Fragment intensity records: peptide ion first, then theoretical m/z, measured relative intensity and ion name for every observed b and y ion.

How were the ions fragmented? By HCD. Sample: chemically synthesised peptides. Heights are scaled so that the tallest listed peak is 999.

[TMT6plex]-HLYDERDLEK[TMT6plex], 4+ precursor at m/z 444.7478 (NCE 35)
184.118	150	b1++
240.660	30	b2++
322.192	20	b3++
367.229	999	b1
376.276	250	y1
379.705	50	b4++
386.863	90	b7+++
480.313	300	b2
505.318	130	y2
509.790	709	y6++
567.304	719	y7++
579.791	80	b7++
618.402	50	y3
636.333	20	b8++
648.835	649	y8++
700.854	20	b9++
705.377	100	y9++
733.429	60	y4
758.403	20	b4

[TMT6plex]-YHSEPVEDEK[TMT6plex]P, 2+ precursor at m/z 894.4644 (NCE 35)
393.234	999	b1
473.328	480	y2
530.292	629	b2
602.371	689	y3
617.324	320	b3
717.398	200	y4
746.367	859	b4
836.933	949	b10++
846.441	579	y5
1042.562	799	y7
1186.558	519	b8
1258.636	360	y9
1315.600	220	b9
1395.695	140	y10

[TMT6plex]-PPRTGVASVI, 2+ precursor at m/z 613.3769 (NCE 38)
132.102	160	y1
231.170	220	y2
318.202	20	y3
327.223	40	b1
369.727	50	b5++
419.261	100	b6++
454.779	200	b7++
498.295	999	b8++
547.830	549	b9++
580.377	40	b3
738.446	20	b5
802.478	30	y8
837.514	80	b6
899.531	120	y9
908.552	110	b7
995.584	250	b8
1094.652	50	b9

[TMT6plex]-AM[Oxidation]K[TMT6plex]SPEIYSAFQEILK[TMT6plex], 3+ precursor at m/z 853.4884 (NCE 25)
376.276	908	y1
446.770	182	b4++
489.360	999	y2
559.818	272	b6++
602.444	636	y3
616.360	545	b7++
697.891	545	b8++
731.486	726	y4
741.407	454	b9++
776.926	908	b10++
850.460	908	b11++
859.545	545	y5
914.489	908	b12++
979.011	999	b13++
1006.613	545	y6
1035.553	908	b14++
1077.651	182	y7
1092.095	545	b15++
1164.683	272	y8
1327.746	182	y9

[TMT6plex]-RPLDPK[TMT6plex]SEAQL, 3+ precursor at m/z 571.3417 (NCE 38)
132.102	30	y1
193.639	20	b1++
260.160	10	y2
298.708	10	b3++
356.221	999	b4++
386.271	50	b1
583.377	20	b6++
691.414	50	b8++
711.435	80	b4
726.932	40	b9++
790.962	20	b10++
1001.583	120	y7

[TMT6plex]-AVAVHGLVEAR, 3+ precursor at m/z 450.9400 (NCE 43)
175.119	280	y1
246.156	460	y2
301.207	390	b1
354.224	130	b5++
375.199	50	y3
382.734	160	b6++
391.219	50	y7++
400.276	709	b2
471.313	999	b3
474.267	80	y4
570.381	320	b4
587.351	60	y5
644.373	260	y6
781.432	40	y7

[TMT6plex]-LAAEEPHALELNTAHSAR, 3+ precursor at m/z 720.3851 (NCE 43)
175.119	150	y1
333.188	50	y3
343.254	160	b1
414.291	220	b2
470.247	70	y4
485.328	330	b3
489.266	360	b7++
524.785	120	b8++
541.284	50	y5
581.327	30	b9++
614.371	619	b4
642.332	60	y6
645.848	30	b10++
743.414	999	b5
756.375	100	y7
840.466	200	b6
869.459	170	y8
998.501	140	y9
1111.585	180	y10
1182.623	170	y11

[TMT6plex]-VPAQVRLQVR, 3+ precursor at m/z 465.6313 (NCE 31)
175.119	777	y1
274.187	55	y2
329.239	666	b1
385.753	55	y6++
402.246	166	y3
440.782	166	b6++
497.328	555	b3
515.330	389	y4
533.828	999	y9++
561.353	666	b8++
610.887	444	b9++
625.387	333	b4

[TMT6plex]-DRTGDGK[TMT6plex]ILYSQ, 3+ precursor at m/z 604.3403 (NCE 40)
147.076	460	y1
234.108	420	y2
251.153	100	b2++
301.677	30	b3++
330.187	40	b4++
345.197	669	b1
387.701	999	b5++
397.172	40	y3
416.212	40	b6++
501.298	30	b2
594.841	150	b7++
605.337	20	y9++
651.383	180	b8++
707.925	120	b9++
733.912	160	y11++
774.394	170	b5
789.456	60	b10++
831.416	60	b6
1037.619	100	y7
1310.715	40	y10

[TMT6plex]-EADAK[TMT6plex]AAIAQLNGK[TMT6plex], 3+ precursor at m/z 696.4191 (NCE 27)
359.213	130	b1
376.276	80	y1
394.745	30	y5++
430.264	60	y6++
433.297	260	y2
486.806	10	y7++
487.290	150	b5++
522.324	20	y8++
522.808	210	b6++
545.277	559	b3
547.340	549	y3
557.843	50	y9++
558.327	669	b7++
614.869	999	b8++
616.314	20	b4
650.387	639	b9++
660.424	250	y4
714.417	599	b10++
736.472	30	y10++
770.959	350	b11++
771.990	569	y11++
788.483	140	y5
827.980	110	b12++
829.504	40	y12++
856.491	30	b13++
859.520	170	y6
865.022	60	y13++
972.604	60	y7
1043.641	30	y8
1044.609	20	b6
1114.678	20	y9

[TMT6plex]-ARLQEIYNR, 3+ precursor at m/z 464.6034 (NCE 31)
175.119	999	y1
229.158	180	b2++
289.162	130	y2
301.207	110	b1
414.250	709	b5++
452.225	889	y3
470.793	799	b6++
552.324	569	b7++
565.309	719	y4
570.393	220	b3
609.346	769	b8++
694.352	609	y5
822.410	330	y6
827.494	90	b5
935.495	220	y7
940.578	110	b6
1103.641	80	b7

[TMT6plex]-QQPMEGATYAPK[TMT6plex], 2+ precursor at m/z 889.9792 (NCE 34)
358.229	410	b1
376.276	120	y1
473.328	999	y2
486.287	629	b2
544.366	210	y3
583.340	30	b3
707.429	110	y4
714.381	70	b4
808.477	90	y5
843.423	160	b5
900.445	60	b6
936.535	120	y7
971.482	110	b7
1065.578	30	y8
1072.529	80	b8
1235.593	100	b9
1293.671	160	y10
1306.630	150	b10
1421.730	30	y11